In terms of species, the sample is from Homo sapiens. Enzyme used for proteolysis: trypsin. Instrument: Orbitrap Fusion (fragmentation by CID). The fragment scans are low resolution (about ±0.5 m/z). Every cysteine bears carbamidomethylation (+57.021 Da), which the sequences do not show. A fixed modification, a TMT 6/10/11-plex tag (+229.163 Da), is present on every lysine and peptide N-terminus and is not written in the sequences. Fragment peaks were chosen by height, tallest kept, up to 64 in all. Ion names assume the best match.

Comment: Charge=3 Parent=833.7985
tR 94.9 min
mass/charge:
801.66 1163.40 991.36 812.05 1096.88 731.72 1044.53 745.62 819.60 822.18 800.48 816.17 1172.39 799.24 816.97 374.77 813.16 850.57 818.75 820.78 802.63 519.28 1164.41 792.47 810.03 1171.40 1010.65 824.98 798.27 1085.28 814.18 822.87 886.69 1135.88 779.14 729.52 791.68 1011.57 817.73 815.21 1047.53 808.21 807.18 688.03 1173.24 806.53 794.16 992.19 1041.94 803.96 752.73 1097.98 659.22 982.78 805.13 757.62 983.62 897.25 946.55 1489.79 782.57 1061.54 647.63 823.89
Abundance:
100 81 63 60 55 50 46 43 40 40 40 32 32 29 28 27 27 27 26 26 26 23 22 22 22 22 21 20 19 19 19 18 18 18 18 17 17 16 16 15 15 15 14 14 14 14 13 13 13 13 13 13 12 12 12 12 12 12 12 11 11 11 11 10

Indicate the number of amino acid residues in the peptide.
19 residues long.

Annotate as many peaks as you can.
y12²⁺ at 801.66, b18²⁺ at 1163.40, y16²⁺ at 991.36, b17-H2O²⁺ at 1096.88, y11²⁺ at 745.62, b6 at 800.48, y4²⁺ at 374.77, y13²⁺ at 850.57, b3 at 519.28, b14-H2O²⁺ at 810.03, b8 at 1010.65, y18²⁺ at 1085.28, b5 at 729.52, b8 iso1 at 1011.57, y17²⁺ at 1041.94, y11 at 1489.79, y7-NH3 at 1061.54, y9²⁺ or y3 at 647.63

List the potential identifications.
TSTPLAPLPVQSQSDTKDR
Conf.: almost certain

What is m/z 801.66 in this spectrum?
Ion y12²⁺ is the peak at m/z 801.66: the last 12 residues (LPVQSQSDTKDR), charge 2+.

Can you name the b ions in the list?
b3, b5, b6, b8 and b18.

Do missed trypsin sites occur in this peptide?
1, located after K17.

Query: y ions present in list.
y4, y11, y12, y13, y16, y17 and y18.